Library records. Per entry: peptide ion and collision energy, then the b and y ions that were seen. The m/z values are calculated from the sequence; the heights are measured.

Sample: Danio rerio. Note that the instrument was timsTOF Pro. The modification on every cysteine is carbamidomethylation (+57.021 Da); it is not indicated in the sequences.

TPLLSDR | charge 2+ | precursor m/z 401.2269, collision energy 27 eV
(199.108, 55) "b2"
(290.146, 242) "y2"
(312.192, 121) "b3"
(377.178, 418) "y3"
(425.276, 230) "b4"
(490.262, 1000) "y4"
(603.346, 733) "y5"
(700.399, 382) "y6"

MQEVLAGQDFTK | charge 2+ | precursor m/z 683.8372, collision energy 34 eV
(248.160, 373) "y2"
(260.106, 659) "b2"
(389.149, 913) "b3"
(395.229, 71) "y3"
(488.217, 1000) "b4"
(510.256, 849) "y4"
(601.301, 500) "b5"
(638.314, 341) "y5"
(672.339, 87) "b6"
(695.336, 897) "y6"
(766.373, 817) "y7"
(857.419, 159) "b8"
(879.457, 762) "y8"
(972.445, 310) "b9"
(978.525, 167) "y9"
(1107.568, 587) "y10"
(1235.627, 222) "y11"

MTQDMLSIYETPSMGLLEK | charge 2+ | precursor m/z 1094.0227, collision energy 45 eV
(389.239, 702) "y3"
(476.181, 1000) "b4"
(607.221, 638) "b5"
(720.305, 532) "b6"
(807.338, 638) "b7"
(874.470, 447) "y8"
(920.422, 511) "b8"
(975.518, 192) "y9"
(1104.561, 553) "y10"
(1267.624, 404) "y11"
(1380.708, 234) "y12"

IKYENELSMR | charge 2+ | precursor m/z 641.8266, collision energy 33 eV
(242.186, 509) "b2"
(306.159, 217) "y2"
(393.191, 236) "y3"
(405.250, 519) "b3"
(506.276, 453) "y4"
(534.292, 849) "b4"
(635.318, 245) "y5"
(648.335, 208) "b5"
(749.361, 623) "y6"
(777.378, 255) "b6"
(878.404, 755) "y7"
(890.462, 274) "b7"
(977.494, 85) "b8"
(1041.467, 1000) "y8"
(1169.562, 340) "y9"

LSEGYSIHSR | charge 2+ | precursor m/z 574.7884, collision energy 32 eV
(201.123, 624) "b2"
(262.151, 156) "y2"
(330.166, 545) "b3"
(387.187, 1000) "b4"
(399.210, 896) "y3"
(512.294, 545) "y4"
(599.326, 974) "y5"
(762.389, 286) "y6"
(819.411, 597) "y7"
(948.453, 273) "y8"
(1035.485, 649) "y9"

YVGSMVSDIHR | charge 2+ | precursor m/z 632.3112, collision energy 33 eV
(263.139, 263) "b2"
(312.178, 304) "y2"
(320.160, 61) "b3"
(407.193, 182) "b4"
(425.262, 392) "y3"
(538.233, 135) "b5"
(540.289, 209) "y4"
(627.321, 1000) "y5"
(637.301, 142) "b6"
(724.333, 61) "b7"
(726.389, 446) "y6"
(857.430, 115) "y7"
(944.462, 378) "y8"
(1001.483, 392) "y9"
(1100.552, 162) "y10"